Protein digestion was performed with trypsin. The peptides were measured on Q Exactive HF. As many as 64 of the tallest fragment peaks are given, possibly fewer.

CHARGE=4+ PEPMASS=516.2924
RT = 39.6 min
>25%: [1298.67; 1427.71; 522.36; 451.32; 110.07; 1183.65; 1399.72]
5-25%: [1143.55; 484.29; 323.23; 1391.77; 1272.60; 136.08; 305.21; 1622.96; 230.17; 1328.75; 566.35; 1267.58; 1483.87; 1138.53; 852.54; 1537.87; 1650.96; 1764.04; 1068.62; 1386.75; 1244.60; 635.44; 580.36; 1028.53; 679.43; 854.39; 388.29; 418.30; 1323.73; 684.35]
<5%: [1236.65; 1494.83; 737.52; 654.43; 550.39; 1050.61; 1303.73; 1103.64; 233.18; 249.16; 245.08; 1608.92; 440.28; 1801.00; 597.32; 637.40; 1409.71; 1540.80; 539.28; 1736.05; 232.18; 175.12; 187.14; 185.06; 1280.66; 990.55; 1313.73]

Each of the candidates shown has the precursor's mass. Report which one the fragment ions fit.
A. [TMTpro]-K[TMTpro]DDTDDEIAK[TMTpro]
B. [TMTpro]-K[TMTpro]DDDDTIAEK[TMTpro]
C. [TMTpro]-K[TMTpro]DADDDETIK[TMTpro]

Answer: A
The counts of b and y ions that match are 11 for A, 6 for B and 3 for C.

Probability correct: 99%
Fragment matches: 245.08 -> internal DE | 305.21 -> tag ion | 451.32 -> y1 | 484.29 -> b3^2+ | 522.36 -> y2 | 635.44 -> y3 | 737.52 -> b1 | 852.54 -> b2 | 1050.61 -> b4-H2O | 1068.62 -> b4 | 1183.65 -> b5 | 1280.66 -> b6-H2O | 1298.67 -> b6 | 1399.72 -> a7 | 1409.71 -> b7-H2O | 1427.71 -> b7 | 1540.80 -> b8